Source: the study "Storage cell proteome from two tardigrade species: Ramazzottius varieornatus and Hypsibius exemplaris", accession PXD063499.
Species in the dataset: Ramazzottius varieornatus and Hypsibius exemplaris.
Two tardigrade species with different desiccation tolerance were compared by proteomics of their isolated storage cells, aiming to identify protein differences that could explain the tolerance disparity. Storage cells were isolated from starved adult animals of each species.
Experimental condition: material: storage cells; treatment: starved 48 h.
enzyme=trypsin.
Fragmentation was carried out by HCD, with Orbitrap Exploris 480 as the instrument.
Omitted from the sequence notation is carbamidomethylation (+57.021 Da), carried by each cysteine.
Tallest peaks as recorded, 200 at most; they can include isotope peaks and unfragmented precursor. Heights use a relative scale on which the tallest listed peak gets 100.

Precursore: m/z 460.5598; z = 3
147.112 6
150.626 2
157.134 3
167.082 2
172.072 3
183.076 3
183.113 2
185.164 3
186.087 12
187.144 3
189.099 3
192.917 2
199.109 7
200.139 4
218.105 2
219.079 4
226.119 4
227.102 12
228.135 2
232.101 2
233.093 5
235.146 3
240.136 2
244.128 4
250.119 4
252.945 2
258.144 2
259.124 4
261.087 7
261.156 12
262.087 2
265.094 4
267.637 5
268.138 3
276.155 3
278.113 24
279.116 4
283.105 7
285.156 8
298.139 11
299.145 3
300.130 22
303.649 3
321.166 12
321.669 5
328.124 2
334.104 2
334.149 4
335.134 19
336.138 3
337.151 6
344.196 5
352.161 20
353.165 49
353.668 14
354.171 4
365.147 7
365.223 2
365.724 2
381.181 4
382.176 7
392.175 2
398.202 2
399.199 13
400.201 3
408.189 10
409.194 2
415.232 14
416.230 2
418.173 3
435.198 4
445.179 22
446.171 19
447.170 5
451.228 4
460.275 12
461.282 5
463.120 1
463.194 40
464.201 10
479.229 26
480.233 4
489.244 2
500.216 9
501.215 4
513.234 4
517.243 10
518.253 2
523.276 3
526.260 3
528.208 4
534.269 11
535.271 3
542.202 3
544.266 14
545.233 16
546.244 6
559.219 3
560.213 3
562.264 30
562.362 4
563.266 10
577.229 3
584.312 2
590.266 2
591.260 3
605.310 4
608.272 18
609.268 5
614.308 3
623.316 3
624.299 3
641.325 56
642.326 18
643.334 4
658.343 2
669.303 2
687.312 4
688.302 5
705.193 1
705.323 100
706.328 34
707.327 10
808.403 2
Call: YNGQVLPEAM[Oxidation]NK, 99%
PTMs: oxidation on M10
Calculated monoisotopic mass: 1378.6551 Da
Mass error: +1.8 ppm
Matched intensity: 74%
Cleavages seen: 10 of 11
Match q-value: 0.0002
Measured neutral mass: 1378.658 Da
Assignments:
y6 705.323
y6-64 641.325
y6(2+) 353.165
b4 463.194
y6 isotope 706.328
b5 562.264
y4 479.229
b2 278.113
int NGQ 300.130
b4-18 445.179
b3 335.134
b4-17 446.171
y6-64 isotope 642.326
y5 608.272
b5-17 545.233
y6(2+) isotope 353.668
y4-64 415.232
int NGQV 399.199
y2 261.156
int GQ 186.087
y6-64(2+) 321.166
int PE 227.102
int PEA 298.139
a5 534.269
y3 408.189
y6 2nd isotope 707.327
b5 isotope 563.266
b4 isotope 464.201
int GQV 285.156
int PE-28 199.109
b2-17 261.087
y1 147.112
y6-64(2+) isotope 321.669
y6-17 688.302
b4-17 isotope 447.170
y6-64 2nd isotope 643.334
y6-18 687.312
a4 435.198
y2-17 244.128
y6(2+) 2nd isotope 354.171
int QV-28 200.139
y4 isotope 480.233
a2 250.119
int AM[Oxidation] 219.079
b2 isotope 279.116
b3 isotope 336.138
y9(2+) 523.276
int NG 172.072
int PEAM[Oxidation]N 559.219
a5 isotope 535.271
int NGQV isotope 400.201
int PEA isotope 299.145
y3 isotope 409.194
int M[Oxidation]N 262.087
y5-18 590.266
int QV 228.135